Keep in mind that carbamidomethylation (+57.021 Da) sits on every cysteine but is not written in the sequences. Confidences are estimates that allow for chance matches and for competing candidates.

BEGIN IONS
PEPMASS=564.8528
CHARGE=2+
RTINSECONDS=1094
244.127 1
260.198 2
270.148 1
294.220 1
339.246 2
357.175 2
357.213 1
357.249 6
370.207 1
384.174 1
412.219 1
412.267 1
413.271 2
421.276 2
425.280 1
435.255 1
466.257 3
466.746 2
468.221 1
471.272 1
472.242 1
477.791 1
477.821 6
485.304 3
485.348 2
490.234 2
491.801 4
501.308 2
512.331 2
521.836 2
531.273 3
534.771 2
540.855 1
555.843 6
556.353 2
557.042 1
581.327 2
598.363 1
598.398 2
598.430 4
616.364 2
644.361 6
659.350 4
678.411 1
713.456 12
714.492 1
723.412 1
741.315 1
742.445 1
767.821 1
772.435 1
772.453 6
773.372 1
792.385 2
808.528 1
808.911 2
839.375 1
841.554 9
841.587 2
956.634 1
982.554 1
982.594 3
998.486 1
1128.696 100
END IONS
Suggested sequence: SSIKDLKPIK
Match probability: 0.99
Also possible: none found
Mods: none | Chemical formula: C51H93N13O15 | Error: -0.3 ppm | Backbone bonds with an ion: 8 of 9 | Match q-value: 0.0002 | Protein match: Small ribosomal subunit protein uS8 (rpsH, B8H4E8) | Location: 89-98 | Taxon: Caulobacter vibrioides | Termini: one end was not made by the enzyme
Explained peaks:
ion	m/z
y(2)	260.198
b(3)-H2O	270.148
internal IKD	357.213
y(3)	357.249
y(7)-H2O++	412.267
y(7)++	421.276
b(8)++	435.255
y(8)++	477.821
y(4)	485.348
b(9)++	491.801
y(9)-H2O++	512.331
b(5)	531.273
precursor-H2O++	555.843
y(5)	598.430
a(6)	616.364
b(6)	644.361
y(6)	713.456
b(7)	772.453
y(7)	841.554
b(9)	982.594
precursor	1128.696

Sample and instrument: Source species: Caulobacter vibrioides NA1000. Recorded for this sample: strain: NA1000; medium: PYE. The peptides come from proteins digested with trypsin. Instrument of acquisition: timsTOF Pro.